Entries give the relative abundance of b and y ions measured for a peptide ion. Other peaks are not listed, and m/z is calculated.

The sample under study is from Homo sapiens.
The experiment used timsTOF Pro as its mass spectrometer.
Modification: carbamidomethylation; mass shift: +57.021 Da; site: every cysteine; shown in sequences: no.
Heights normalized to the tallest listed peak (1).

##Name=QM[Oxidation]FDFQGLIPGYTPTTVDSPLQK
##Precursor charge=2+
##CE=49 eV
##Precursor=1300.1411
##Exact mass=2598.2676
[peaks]
275.171, 0.580 (y2)
423.170, 0.389 (b3)
485.308, 0.405 (y4)
538.197, 0.641 (b4)
572.340, 1.000 (y5)
685.265, 0.221 (b5)
687.367, 0.496 (y6)
813.324, 0.458 (b6)
887.483, 0.313 (y8)
983.429, 0.397 (b8)
1085.584, 0.168 (y10)
1096.513, 0.679 (b9)
1186.631, 0.282 (y11)
1250.587, 0.305 (b11)
1406.716, 0.275 (y13)
1503.769, 0.290 (y14)

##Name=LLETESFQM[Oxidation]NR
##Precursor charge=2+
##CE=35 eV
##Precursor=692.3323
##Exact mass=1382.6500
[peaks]
564.256, 1.000 (y4)
711.324, 0.352 (y5)
798.356, 0.725 (y6)
927.399, 0.505 (y7)
1028.447, 0.758 (y8)
1157.489, 0.110 (y9)

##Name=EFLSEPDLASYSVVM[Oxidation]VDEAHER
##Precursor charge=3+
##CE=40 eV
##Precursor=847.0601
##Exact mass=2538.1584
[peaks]
277.118, 1.000 (b2)
304.162, 0.607 (y2)
390.202, 0.477 (b3)
441.220, 0.448 (y3)
477.234, 0.271 (b4)
501.719, 0.626 (y8(2+))
512.258, 0.439 (y4)
551.253, 0.393 (y9(2+))
606.277, 0.738 (b5)
641.300, 0.607 (y5)
644.304, 0.785 (y11(2+))
725.835, 0.542 (y12(2+))
756.327, 0.318 (y6)
804.870, 0.421 (y14(2+))
818.357, 0.486 (b7)
855.396, 0.224 (y7)
861.412, 0.486 (y15(2+))
918.925, 0.626 (y16(2+))
967.452, 0.776 (y17(2+))
1002.431, 0.196 (y8)
1031.973, 0.542 (y18(2+))
1075.489, 0.355 (y19(2+))
1101.499, 0.103 (y9)
1132.031, 0.523 (y20(2+))
1200.568, 0.215 (y10)
1287.600, 0.262 (y11)

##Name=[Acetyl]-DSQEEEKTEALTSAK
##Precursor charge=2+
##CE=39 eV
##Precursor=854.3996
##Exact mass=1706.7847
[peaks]
218.150, 0.648 (y2)
305.182, 1.000 (y3)
373.135, 0.608 (b3)
502.178, 0.648 (b4)
519.314, 0.716 (y5)
590.351, 0.432 (y6)
631.221, 0.311 (b5)
719.393, 0.716 (y7)
760.263, 0.689 (b6)
820.441, 0.365 (y8)
948.536, 0.135 (y9)
1077.579, 0.338 (y10)
1118.448, 0.635 (b9)
1302.570, 0.135 (b11)
1335.664, 0.311 (y12)

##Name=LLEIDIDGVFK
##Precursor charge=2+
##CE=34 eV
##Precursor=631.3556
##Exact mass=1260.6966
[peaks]
227.175, 0.495 (b2)
294.181, 0.105 (y2)
356.218, 0.505 (b3)
393.250, 0.676 (y3)
450.271, 0.981 (y4)
565.298, 1.000 (y5)
584.329, 0.800 (b5)
678.382, 0.448 (y6)
793.409, 0.609 (y7)
812.440, 0.095 (b7)
906.493, 0.305 (y8)
1035.536, 0.448 (y9)
1148.620, 0.143 (y10)

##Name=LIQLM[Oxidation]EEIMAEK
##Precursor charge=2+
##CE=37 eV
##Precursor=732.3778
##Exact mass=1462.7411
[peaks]
227.175, 0.629 (b2)
347.193, 0.198 (y3)
355.234, 1.000 (b3)
591.317, 0.457 (y5)
720.360, 0.354 (y6)
849.402, 0.621 (y7)
873.439, 0.095 (b7)
996.438, 0.181 (y8)
1109.522, 0.354 (y9)

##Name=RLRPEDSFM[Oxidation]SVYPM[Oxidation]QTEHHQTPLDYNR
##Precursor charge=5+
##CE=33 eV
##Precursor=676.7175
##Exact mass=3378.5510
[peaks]
384.212, 0.587 (b6(2+))
389.198, 0.581 (y6(2+))
426.294, 0.144 (b3)
427.728, 0.475 (b7(2+))
439.722, 0.475 (y7(2+))
452.225, 0.625 (y3)
501.262, 0.969 (b8(2+))
567.252, 0.238 (y4)
572.281, 0.356 (y9(2+))
574.779, 0.775 (b9(2+))
618.296, 1.000 (b10(2+))
652.389, 0.137 (b5)
667.830, 0.712 (b11(2+))
680.336, 0.375 (y5)
749.361, 0.531 (b12(2+))
755.855, 0.663 (y12(2+))
767.416, 0.206 (b6)
777.389, 0.294 (y6)
819.885, 0.331 (y13(2+))
871.405, 0.344 (b14(2+))
878.437, 0.306 (y7)
893.402, 0.231 (y14(2+))
941.929, 0.731 (y15(2+))
1006.495, 0.312 (y8)
1023.460, 0.331 (y16(2+))
1143.554, 0.131 (y9)
1187.539, 0.069 (b19(2+))

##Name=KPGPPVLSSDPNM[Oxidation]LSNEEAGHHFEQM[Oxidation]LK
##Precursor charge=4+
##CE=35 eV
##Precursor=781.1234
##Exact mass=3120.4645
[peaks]
380.229, 0.556 (b4)
388.737, 0.424 (b8(2+))
474.734, 0.681 (y7(2+))
489.766, 0.500 (b10(2+))
535.291, 0.403 (y4)
538.293, 0.417 (b11(2+))
571.774, 0.479 (y9(2+))
576.350, 0.368 (b6)
595.314, 0.743 (b12(2+))
607.293, 0.396 (y10(2+))
664.333, 0.403 (y5)
668.832, 0.368 (b13(2+))
671.814, 1.000 (y11(2+))
689.434, 0.590 (b7)
725.374, 0.799 (b14(2+))
736.335, 0.368 (y12(2+))
776.466, 0.215 (b8)
793.357, 0.410 (y13(2+))
811.402, 0.292 (y6)
836.873, 0.590 (y14(2+))
863.499, 0.139 (b9)
890.433, 0.431 (b17(2+))
893.415, 0.743 (y15(2+))
948.461, 0.306 (y7)
966.933, 0.403 (y16(2+))
978.525, 0.660 (b10)
1023.954, 0.076 (y17(2+))
1072.480, 0.069 (y18(2+))
1075.578, 0.424 (b11)
1129.994, 0.340 (y19(2+))
1189.621, 0.326 (b12)
1213.578, 0.417 (y10)
1229.576, 0.396 (b23(2+))